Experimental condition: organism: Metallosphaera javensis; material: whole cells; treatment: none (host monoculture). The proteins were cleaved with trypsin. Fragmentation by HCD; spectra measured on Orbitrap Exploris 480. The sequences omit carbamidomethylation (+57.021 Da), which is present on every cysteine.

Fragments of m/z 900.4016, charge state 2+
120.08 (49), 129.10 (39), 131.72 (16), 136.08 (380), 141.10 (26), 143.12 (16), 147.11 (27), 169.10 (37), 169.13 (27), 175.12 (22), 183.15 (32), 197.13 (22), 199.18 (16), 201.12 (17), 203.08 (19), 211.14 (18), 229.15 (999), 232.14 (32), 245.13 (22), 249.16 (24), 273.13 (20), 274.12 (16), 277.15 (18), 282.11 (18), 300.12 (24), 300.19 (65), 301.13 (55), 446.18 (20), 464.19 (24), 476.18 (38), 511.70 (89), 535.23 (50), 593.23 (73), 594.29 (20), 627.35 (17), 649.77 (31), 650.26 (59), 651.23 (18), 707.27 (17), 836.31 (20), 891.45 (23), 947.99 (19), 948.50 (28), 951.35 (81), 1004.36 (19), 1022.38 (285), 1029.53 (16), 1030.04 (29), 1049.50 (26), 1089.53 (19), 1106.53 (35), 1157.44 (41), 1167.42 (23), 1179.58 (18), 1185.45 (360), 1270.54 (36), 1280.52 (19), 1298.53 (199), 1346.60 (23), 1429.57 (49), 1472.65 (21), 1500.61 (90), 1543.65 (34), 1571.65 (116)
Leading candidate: HYYADGEDAYLMAAPL
Estimated confidence: high, 99%
Mods: none
Elemental formula: C82H114N18O26S
Mass error: +0.8 ppm
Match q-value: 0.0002
Precursor neutral mass: 1798.789 Da
Order not fixed by the main ion series: H1-Y2, G6-D8, P15-L16
Fragment ions:
120.08 49 n/a
129.10 39 n/a
131.72 16 n/a
136.08 380 Imm-Y
141.10 26 internal AP-CO
143.12 16 n/a
147.11 27 n/a
169.10 37 internal AP
169.13 27 n/a
175.12 22 n/a
183.15 32 n/a
197.13 22 n/a
199.18 16 n/a
201.12 17 n/a
203.08 19 internal MA
211.14 18 y2-H2O
229.15 999 y2
232.14 32 n/a
245.13 22 internal LM
249.16 24 internal YL-CO
273.13 20 a2
274.12 16 internal MAA
277.15 18 internal YL
282.11 18 n/a
300.12 24 n/a
300.19 65 y3
301.13 55 b2
446.18 20 b3-H2O
464.19 24 b3
476.18 38 b8^2+
511.70 89 b9^2+
535.23 50 b4
593.23 73 b10^2+
594.29 20 n/a
627.35 17 n/a
649.77 31 b11^2+
650.26 59 b5
651.23 18 n/a
707.27 17 n/a
836.31 20 n/a
891.45 23 n/a
947.99 19 n/a
948.50 28 n/a
951.35 81 b8
1004.36 19 n/a
1022.38 285 b9
1029.53 16 n/a
1030.04 29 n/a
1049.50 26 n/a
1089.53 19 n/a
1106.53 35 n/a
1157.44 41 n/a
1167.42 23 n/a
1179.58 18 n/a
1185.45 360 b10
1270.54 36 a11
1280.52 19 b11-H2O
1298.53 199 b11
1346.60 23 n/a
1429.57 49 b12
1472.65 21 n/a
1500.61 90 b13
1543.65 34 a14
1571.65 116 b14